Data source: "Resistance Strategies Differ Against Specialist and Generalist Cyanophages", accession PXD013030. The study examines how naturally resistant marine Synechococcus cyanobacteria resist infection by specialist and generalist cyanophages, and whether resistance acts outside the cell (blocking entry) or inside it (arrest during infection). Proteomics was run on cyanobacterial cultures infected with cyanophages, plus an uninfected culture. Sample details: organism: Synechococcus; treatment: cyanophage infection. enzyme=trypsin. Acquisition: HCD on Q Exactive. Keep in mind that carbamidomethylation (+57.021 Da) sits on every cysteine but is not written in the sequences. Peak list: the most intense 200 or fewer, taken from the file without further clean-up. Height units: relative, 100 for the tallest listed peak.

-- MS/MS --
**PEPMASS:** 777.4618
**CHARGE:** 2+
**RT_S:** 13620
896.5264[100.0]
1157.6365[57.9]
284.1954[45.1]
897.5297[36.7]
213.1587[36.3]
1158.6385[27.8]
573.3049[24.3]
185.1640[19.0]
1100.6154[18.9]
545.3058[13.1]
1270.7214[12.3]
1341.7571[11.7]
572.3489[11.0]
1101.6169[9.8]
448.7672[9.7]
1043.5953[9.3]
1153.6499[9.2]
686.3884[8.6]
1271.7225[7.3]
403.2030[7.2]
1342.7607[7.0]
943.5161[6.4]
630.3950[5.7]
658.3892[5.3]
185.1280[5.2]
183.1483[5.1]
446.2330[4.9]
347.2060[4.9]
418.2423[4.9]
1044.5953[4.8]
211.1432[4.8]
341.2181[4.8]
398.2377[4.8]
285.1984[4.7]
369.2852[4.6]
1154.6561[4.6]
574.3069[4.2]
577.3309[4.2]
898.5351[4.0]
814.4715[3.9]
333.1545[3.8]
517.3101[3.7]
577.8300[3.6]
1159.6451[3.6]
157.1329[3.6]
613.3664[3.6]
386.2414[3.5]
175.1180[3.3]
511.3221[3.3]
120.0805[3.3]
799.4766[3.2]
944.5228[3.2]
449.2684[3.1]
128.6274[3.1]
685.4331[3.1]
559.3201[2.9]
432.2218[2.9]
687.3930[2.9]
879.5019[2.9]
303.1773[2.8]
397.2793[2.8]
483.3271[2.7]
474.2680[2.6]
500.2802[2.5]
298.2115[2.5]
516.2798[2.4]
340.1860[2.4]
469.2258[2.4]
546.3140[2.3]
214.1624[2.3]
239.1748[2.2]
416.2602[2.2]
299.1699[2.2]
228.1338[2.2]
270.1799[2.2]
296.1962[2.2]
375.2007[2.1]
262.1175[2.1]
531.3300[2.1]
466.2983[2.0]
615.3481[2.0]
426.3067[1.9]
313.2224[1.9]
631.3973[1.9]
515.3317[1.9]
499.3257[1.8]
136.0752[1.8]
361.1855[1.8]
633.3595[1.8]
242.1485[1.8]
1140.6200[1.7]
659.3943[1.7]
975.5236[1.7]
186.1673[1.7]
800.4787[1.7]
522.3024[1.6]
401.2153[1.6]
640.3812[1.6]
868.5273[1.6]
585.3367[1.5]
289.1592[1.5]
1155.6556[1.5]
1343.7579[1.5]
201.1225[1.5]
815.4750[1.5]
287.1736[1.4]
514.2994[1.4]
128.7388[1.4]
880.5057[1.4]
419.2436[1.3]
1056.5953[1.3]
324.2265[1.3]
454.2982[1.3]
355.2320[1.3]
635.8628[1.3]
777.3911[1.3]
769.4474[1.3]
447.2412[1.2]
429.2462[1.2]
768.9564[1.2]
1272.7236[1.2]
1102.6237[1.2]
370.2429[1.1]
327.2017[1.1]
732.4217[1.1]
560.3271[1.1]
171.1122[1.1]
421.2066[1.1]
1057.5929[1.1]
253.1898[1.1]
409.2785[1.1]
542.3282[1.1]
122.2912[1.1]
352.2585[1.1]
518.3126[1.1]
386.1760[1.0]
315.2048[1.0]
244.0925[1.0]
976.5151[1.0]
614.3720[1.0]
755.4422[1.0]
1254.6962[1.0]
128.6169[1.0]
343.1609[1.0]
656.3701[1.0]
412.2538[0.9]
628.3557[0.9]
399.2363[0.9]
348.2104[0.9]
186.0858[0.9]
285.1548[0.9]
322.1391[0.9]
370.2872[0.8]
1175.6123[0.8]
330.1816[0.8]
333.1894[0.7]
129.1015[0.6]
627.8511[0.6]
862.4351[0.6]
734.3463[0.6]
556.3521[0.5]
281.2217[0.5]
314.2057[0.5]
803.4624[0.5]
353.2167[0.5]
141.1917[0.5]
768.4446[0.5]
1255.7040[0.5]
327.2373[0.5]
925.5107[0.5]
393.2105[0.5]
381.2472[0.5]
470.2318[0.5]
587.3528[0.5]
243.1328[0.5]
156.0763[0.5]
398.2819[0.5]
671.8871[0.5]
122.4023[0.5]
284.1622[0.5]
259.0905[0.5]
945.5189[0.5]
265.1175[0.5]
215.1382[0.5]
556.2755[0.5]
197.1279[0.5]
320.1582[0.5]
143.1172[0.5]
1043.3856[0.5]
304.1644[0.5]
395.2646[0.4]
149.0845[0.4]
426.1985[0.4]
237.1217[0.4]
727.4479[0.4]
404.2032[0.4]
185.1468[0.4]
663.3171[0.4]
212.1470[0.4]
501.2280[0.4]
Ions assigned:
y1+	175.1180
y2+	289.1592
y3+	403.2030
y5+	573.3049
y6+	686.3884
y7+	799.4766
y8+	896.5264
y8++	448.7672
y9+	1043.5953
y9++	522.3024
y10+	1100.6154
y11+	1157.6365
y12+	1270.7214
y12++	635.8628
y13+	1341.7571
b2+	213.1587
b3+	284.1954
b4+	397.2793
b5+	454.2982
b6+	511.3221
b7+	658.3892
b8+	755.4422
b9+	868.5273
y3-NH3+	386.1760
y5-NH3+	556.2755
y8-NH3+	879.5019
y11-NH3+	1140.6200
b7-H2O+	640.3812
a2+	185.1640
a4+	369.2852
a5+	426.3067
a6+	483.3271
a7+	630.3950
a8+	727.4479
internal LG-CO	143.1172
internal LA-CO	157.1329
internal LG	171.1122
internal PL-CO	183.1483
internal LA	185.1280
internal PL	211.1432
internal IN	228.1338
internal ALG	242.1485
internal GGF	262.1175
internal GIN	285.1548
internal LAL	298.2115
internal ALGG	299.1699
internal PLI	324.2265
internal LALG	355.2320
internal LGGF	375.2007
internal PLIG	381.2472
internal IGIN	398.2377
F immonium	120.0805
a2+ isotope	186.1673
internal PL isotope	212.1470
b2+ isotope	214.1624
b3+ isotope	285.1984
a4+ isotope	370.2872
b4+ isotope	398.2819
y3+ isotope	404.2032
y8++ isotope	449.2684
y5+ isotope	574.3069
a7+ isotope	631.3973
b7+ isotope	659.3943
y6+ isotope	687.3930
y7+ isotope	800.4787
y8-NH3+ isotope	880.5057
y8+ isotope	897.5297
y8+ 2nd isotope	898.5351
y9+ isotope	1044.5953
y10+ isotope	1101.6169
y10+ 2nd isotope	1102.6237
y11+ isotope	1158.6385
y11+ 2nd isotope	1159.6451
y12+ isotope	1271.7225
y12+ 2nd isotope	1272.7236
y13+ isotope	1342.7607
y13+ 2nd isotope	1343.7579
Best candidate: VLALGGFPLIGINNR 99%
Modified residues: none
Matched intensity: 73%
Bond coverage: 12 of 14
Residues the ladder does not order: V1-L2, G11-I12